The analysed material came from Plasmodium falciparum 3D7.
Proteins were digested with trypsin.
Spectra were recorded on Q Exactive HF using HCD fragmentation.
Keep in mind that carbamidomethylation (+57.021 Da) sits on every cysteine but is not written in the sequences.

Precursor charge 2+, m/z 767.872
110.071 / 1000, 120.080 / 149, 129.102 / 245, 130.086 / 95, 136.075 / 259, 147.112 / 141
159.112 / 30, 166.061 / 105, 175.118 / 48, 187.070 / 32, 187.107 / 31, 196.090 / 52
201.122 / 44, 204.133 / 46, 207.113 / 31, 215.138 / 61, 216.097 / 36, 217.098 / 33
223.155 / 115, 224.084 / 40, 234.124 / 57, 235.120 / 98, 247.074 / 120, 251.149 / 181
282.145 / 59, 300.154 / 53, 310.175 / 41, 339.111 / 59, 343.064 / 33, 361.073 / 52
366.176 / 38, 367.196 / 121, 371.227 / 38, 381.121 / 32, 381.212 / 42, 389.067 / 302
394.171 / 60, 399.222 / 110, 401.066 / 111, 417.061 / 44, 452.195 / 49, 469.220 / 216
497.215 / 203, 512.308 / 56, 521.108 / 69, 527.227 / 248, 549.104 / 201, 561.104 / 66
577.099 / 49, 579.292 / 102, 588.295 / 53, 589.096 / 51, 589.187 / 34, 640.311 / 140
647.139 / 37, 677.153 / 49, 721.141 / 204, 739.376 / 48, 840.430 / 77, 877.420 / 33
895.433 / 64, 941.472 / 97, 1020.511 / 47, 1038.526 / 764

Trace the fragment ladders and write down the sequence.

Given a precursor m/z of 767.872 and a charge of 2+, the neutral mass equals 1533.729 Da.

y series | from C-terminus | start H2O + H+ (19.018):
y1 147.112: +128.094 = K
y2 310.175: +163.063 = Y
y3 367.196: +57.021 = G
y4 527.227: +160.031 = C(+57.02)
y5 640.311: +113.084 = L/I
y6 739.376: +99.065 = V
y7 840.430: +101.054 = T
y8 941.472: +101.042 = T
y9 1038.526: +97.054 = P
Whole peptide (MH+) minus the last y ion: 496.21 = an unassigned stretch

b ladder from the N-terminus, baseline proton = 1.007:
b2 247.074: +246.067 = a gap (could be D + M, in either order)
b4 497.215: +250.141 = a gap (could be H + L/I, in either order)
b(n) 895.433: +398.218 = an unassigned stretch

Result: {246.067}{250.141}PTTVLCGYK, incomplete where a mass is shown. Leu and Ile weigh the same, so both are written L.

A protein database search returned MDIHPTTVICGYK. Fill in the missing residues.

- MD: calculated 246.067, observed 246.067
- IH: calculated 250.143, observed 250.141
The peptide's calculated mass is 1533.732 Da.

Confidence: 99%
Ion assignments:
110.07  immonium H
129.10  y1-18
130.09  y1-17
136.08  immonium Y
147.11  y1
201.12  internal-TV
223.16  internal-IH-28
235.12  internal-HP
247.07  b2
251.15  internal-IH
282.15  internal-PTT-18
300.15  internal-PTT
310.18  y2
366.18  internal-DIH
367.20  y3
381.12  internal-CGY
399.22  internal-PTTV
469.22  a4
497.22  b4
512.31  internal-PTTVI
527.23  y4
579.29  y10-18^2
588.30  y10^2
640.31  y5
739.38  y6
840.43  y7
877.42  b8-18
895.43  b8
941.47  y8
1020.51  y9-18
1038.53  y9